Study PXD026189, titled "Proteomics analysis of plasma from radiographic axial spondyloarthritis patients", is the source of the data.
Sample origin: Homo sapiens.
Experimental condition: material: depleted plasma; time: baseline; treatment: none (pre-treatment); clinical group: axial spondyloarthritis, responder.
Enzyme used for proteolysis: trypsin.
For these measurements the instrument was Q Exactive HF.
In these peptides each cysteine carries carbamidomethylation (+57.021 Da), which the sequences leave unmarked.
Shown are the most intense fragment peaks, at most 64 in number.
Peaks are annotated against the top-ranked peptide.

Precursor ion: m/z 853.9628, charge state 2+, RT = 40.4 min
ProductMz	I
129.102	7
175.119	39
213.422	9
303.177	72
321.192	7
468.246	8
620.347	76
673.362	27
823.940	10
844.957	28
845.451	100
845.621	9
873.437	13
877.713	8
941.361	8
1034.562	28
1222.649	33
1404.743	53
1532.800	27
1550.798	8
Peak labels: 175.119 [y1 +R] | 303.177 [y3 +GA] | 673.362 [y6 +LQE] | 873.437 [y8 +AE] | 620.347 [y11²⁺ +PLR] | 468.246 [b4] | 1034.562 [b9] | 1404.743 [b12 +LQE] | 1532.800 [b14 +GA] | 1222.649 [y11-NH3] | 321.192 [b3-H2O] | 844.957 [precursor-H2O²⁺] | 845.451 [precursor-NH3²⁺]
What it could be:
- Q(-17.03)KVEPLRAELQEGAR (doubtful)
Neutral mass: 1705.911 Da